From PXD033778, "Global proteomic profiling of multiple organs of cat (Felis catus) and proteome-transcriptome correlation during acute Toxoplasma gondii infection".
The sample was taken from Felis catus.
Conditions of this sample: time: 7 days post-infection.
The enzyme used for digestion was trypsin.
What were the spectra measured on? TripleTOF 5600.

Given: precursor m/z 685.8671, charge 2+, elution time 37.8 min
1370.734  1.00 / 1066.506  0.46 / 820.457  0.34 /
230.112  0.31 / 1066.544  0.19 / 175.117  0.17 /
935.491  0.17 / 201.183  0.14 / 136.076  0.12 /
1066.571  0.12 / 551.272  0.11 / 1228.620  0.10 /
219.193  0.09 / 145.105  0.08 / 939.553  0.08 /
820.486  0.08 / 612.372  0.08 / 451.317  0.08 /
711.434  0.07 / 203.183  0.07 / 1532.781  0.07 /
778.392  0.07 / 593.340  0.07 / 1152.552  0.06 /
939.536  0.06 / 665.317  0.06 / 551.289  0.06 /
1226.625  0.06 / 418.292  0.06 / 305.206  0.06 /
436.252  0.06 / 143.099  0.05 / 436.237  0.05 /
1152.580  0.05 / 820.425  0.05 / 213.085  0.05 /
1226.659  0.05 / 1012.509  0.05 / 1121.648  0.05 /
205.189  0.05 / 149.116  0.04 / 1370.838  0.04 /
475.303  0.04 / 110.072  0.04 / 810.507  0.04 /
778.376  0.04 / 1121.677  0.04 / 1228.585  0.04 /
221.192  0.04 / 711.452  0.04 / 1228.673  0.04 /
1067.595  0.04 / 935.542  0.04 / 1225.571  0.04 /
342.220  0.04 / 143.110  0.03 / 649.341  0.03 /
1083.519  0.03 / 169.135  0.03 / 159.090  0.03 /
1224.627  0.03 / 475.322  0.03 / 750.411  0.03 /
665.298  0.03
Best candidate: [iTRAQ8plex]-MDNLYAALR
Conf.: very high
Theoretical neutral mass: 1369.7331 Da; Precursor error: -9.8 ppm; Intensity explained: 47%; Bonds covered: 7 of 8; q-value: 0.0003; Protein match: Ankyrin 1 (ANK1, A0ABI8A0S6); Residues: 1504-1512; Neutral mass: 1369.720 Da; Residues the ladder does not order: Y5-A6
Peak identities: 136.076 [Y immonium], 175.117 [y1], 342.220 [y3-NH3], 436.252 [b1], 551.272 [b2], 593.340 [y5], 665.317 [b3], 750.411 [a4], 778.392 [b4], 820.457 [y7], 935.491 [y8], 1012.509 [b6], 1066.506 [b7-NH3], 1083.519 [b7], 1370.734 [precursor]